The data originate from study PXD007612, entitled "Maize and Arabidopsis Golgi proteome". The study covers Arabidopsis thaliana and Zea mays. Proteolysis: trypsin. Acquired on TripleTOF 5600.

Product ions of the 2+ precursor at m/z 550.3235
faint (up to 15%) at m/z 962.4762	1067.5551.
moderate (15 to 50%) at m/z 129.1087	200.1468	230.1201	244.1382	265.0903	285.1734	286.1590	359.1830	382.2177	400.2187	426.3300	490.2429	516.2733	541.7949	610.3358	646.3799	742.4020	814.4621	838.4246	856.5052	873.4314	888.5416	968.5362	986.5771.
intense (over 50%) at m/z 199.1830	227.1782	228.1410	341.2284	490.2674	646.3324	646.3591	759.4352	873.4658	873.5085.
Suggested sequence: LLNIGVKDDL
How sure: 99%
PTMs: none | Formula: C49H86N12O16 | Calculated mass: 1098.6285 Da | Share of listed intensity explained: 50% | Bonds covered: 6 of 9
Labelled peaks: a2 (199.1830), b2 (227.1782), y5-H2O 2+ (286.1590), b3 (341.2284), GVKD internal (400.2187), y4 (490.2429), p-NH3 2+ (541.7949), y6 (646.3324), y7-NH3 (742.4020), y7 (759.4352), y8 (873.4658), b9 (968.5362), y9 (986.5771)